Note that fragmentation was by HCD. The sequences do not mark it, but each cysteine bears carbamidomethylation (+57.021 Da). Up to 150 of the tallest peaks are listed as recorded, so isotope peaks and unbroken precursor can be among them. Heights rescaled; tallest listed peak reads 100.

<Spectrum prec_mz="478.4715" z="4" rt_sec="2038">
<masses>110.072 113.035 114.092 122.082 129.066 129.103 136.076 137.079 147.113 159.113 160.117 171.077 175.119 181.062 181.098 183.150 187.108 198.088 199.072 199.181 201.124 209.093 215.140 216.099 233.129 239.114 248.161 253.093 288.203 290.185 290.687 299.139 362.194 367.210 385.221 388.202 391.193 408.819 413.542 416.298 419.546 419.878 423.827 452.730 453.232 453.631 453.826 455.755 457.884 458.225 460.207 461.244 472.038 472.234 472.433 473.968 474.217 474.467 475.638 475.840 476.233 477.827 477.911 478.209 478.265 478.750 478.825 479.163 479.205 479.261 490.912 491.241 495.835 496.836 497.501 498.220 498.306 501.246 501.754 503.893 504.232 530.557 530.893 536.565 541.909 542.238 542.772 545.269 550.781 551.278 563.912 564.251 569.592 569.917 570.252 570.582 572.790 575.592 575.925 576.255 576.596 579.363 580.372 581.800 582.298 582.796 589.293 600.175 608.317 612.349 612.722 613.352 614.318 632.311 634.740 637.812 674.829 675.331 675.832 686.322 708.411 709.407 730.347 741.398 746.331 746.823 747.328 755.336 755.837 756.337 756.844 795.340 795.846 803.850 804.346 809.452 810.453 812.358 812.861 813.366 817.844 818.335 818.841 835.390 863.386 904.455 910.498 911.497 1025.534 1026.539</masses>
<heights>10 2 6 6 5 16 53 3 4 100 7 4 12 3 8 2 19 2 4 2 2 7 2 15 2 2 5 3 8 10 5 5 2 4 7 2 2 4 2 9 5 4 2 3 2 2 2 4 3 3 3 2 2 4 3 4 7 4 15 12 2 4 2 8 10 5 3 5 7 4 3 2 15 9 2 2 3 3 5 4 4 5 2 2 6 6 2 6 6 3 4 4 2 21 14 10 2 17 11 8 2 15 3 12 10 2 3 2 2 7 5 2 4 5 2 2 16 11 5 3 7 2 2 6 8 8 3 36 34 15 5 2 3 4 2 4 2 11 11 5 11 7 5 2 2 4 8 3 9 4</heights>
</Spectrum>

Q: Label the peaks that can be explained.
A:
m/z 175.119: y1
m/z 288.203: y2
m/z 416.298: y3
m/z 579.363: y4
m/z 290.185: y4²⁺
m/z 708.411: y5
m/z 809.452: y6
m/z 910.498: y7
m/z 455.755: y7²⁺
m/z 1025.534: y8
m/z 581.800: y9²⁺
m/z 388.202: y9³⁺
m/z 674.829: y11²⁺
m/z 812.358: y13²⁺
m/z 541.909: y13³⁺
m/z 575.592: y14³⁺
m/z 187.108: b2
m/z 572.790: y9-H2O²⁺
m/z 637.812: y10-NH3²⁺
m/z 746.331: y12-NH3²⁺
m/z 803.850: y13-NH3²⁺
m/z 159.113: a2
m/z 473.968: precursor-H2O⁴⁺
m/z 474.217: precursor-NH3⁴⁺
m/z 201.124: internal-VT
m/z 253.093: internal-HD
m/z 110.072: Imm-H
m/z 136.076: Imm-Y
m/z 137.079: Imm-Y 13C
m/z 160.117: a2 13C
m/z 290.687: y4²⁺ 13C
m/z 474.467: precursor-NH3⁴⁺ 13C
m/z 542.238: y13³⁺ 13C
m/z 575.925: y14³⁺ 13C
m/z 576.255: y14³⁺ 13C2
m/z 580.372: y4 13C
m/z 582.298: y9²⁺ 13C
m/z 582.796: y9²⁺ 13C2
m/z 675.331: y11²⁺ 13C
m/z 675.832: y11²⁺ 13C2
m/z 804.346: y13-NH3²⁺ 13C
m/z 810.453: y6 13C
m/z 812.861: y13²⁺ 13C
m/z 813.366: y13²⁺ 13C2
m/z 911.497: y7 13C
m/z 1026.539: y8 13C

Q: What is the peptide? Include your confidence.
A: SVTN[Deamidated]CGEHDTTEYKLR
Est. probability: 99%
Alternatives: none

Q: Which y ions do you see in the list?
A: y1, y2, y3, y4, y5, y6, y7, y8, y9, y11, y13 and y14.

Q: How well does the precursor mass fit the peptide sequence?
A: Calculated m/z: 478.4692; error: +4.9 ppm.

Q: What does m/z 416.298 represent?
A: It is y3 at m/z 416.298: the last 3 residues (KLR), charge 1+.